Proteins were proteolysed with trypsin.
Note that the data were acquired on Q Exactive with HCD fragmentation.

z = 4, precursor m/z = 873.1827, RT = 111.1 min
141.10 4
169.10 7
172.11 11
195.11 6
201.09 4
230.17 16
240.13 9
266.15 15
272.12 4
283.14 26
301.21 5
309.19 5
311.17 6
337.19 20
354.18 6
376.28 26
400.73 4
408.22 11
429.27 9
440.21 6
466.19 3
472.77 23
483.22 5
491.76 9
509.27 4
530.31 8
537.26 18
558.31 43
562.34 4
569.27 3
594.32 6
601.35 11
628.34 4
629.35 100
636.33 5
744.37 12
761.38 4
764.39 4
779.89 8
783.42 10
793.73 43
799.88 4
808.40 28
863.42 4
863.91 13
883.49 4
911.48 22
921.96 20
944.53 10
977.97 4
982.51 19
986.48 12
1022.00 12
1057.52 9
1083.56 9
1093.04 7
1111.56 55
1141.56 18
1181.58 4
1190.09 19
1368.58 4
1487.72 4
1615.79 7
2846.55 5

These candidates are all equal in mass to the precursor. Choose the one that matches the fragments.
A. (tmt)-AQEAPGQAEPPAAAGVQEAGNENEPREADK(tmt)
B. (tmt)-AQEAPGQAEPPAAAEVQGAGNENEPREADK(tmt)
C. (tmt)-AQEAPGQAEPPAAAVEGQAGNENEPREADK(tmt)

Candidate B, (tmt)-AQEAPGQAEPPAAAEVQGAGNENEPREADK(tmt). b and y ions matched: 24 for A, 27 for B and 24 for C.

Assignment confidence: secure, 99%
Marked peaks: 141.10 = internal-AP-CO | 169.10 = internal-AP | 195.11 = internal-PP | 201.09 = internal-EA | 230.17 = cleaved tag | 240.13 = internal-PAA | 266.15 = internal-PPA | 272.12 = internal-AAE | 283.14 = internal-PGQ | 301.21 = b1 | 311.17 = internal-PAAA | 337.19 = y4-H2O 2+ | 354.18 = internal-APGQ | 376.28 = y1 | 408.22 = internal-PPAAA | 429.27 = b2 | 440.21 = internal-PAAAE | 472.77 = y6 2+ | 483.22 = internal-PGQAE | 530.31 = a3 | 537.26 = internal-PPAAAE | 558.31 = b3 | 562.34 = y3 | 569.27 = internal-PREAD | 594.32 = y8 2+ | 601.35 = a4 | 629.35 = b4 | 744.37 = y11 2+ | 761.38 = y20 3+ | 779.89 = y12 2+ | 783.42 = b6 | 793.73 = y21 3+ | 799.88 = y13-NH3 2+ | 808.40 = y13 2+ | 863.42 = y14-H2O 2+ | 863.91 = y14-NH3 2+ | 883.49 = a7 | 911.48 = b7 | 921.96 = y15 2+ | 944.53 = y6 | 977.97 = y16-NH3 2+ | 982.51 = b8 | 986.48 = y16 2+ | 1022.00 = y17 2+ | 1057.52 = y18 2+ | 1083.56 = a9 | 1093.04 = y19 2+ | 1111.56 = b9 | 1141.56 = y20 2+ | 1181.58 = y21-NH3 2+ | 1190.09 = y21 2+ | 1487.72 = y11 | 1615.79 = y13